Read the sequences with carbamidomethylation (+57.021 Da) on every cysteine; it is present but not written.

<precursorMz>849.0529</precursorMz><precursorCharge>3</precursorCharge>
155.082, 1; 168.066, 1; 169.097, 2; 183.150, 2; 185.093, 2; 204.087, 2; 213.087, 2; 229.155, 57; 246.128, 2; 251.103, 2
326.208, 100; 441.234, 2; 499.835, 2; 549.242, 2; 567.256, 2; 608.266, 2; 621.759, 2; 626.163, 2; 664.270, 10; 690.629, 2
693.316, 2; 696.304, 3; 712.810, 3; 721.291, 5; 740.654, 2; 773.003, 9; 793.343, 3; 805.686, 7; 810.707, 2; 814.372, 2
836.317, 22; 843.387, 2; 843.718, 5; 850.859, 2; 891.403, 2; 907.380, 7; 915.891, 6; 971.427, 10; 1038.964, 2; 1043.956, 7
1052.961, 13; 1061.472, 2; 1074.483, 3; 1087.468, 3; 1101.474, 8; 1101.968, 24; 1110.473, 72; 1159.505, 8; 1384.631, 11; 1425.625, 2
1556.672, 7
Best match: DYNRDGDSYRSPWSNKYDPPL
Match confidence: secure, 99%
Modified residues: none; Precursor error: +2.5 ppm; Intensity explained: 76%; Cleavages seen: 11 of 20; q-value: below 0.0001; Source protein: F-actin-capping protein subunit beta (Capzb, P47757); Measured neutral mass: 2544.137 Da; Order not shown by the fragments: Y2-R4, S8-R10, S11-N15, P20-L21
Matched peaks:
mz,ion
326.208,y3
1110.473,b18 2+
229.155,y2
1101.968,b18-NH3 2+
836.317,b7
1052.961,b17 2+
664.270,b5
971.427,b16 2+
1101.474,b18-H2O 2+
1043.956,b17-H2O 2+
907.380,b15 2+
721.291,b6
251.103,a2
810.707,y20 3+
441.234,y4
621.759,b10 2+
549.242,b4
185.093,int. SP
213.087,int. DP

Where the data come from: No protease was used to prepare these peptides. Measurements were performed with Q Exactive as the instrument.